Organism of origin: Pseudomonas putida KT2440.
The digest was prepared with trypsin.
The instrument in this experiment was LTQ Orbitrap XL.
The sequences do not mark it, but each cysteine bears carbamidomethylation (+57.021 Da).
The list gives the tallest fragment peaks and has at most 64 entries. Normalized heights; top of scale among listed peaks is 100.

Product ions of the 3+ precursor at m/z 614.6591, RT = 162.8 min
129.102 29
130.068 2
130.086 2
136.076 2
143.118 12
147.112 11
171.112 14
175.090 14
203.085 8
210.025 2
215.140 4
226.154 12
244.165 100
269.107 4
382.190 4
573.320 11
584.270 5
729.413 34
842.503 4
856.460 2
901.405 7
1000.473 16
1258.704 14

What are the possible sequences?
MAIMHPYGVIGVSELPK
Probability correct: 99%

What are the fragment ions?
- y1, 147.112
- y2, 244.165
- y5, 573.320
- y7, 729.413
- y8, 842.503
- y12, 1258.704
- b2, 203.085
- b5, 584.270
- b8, 901.405
- b9, 1000.473
- y1-H2O, 129.102
- y1-NH3, 130.086
- y2-H2O, 226.154
- a2, 175.090
- internal-IG-CO, 143.118
- internal-IG, 171.112
- internal-MH, 269.107
- internal-IMH, 382.190
- Imm-Y, 136.076

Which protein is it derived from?
Transcriptional regulator FleQ (fleQ, Q88ET0), residues 372 to 388.

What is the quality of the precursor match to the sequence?
Using the theoretical m/z of 614.6599, one obtains an error of -1.3 ppm.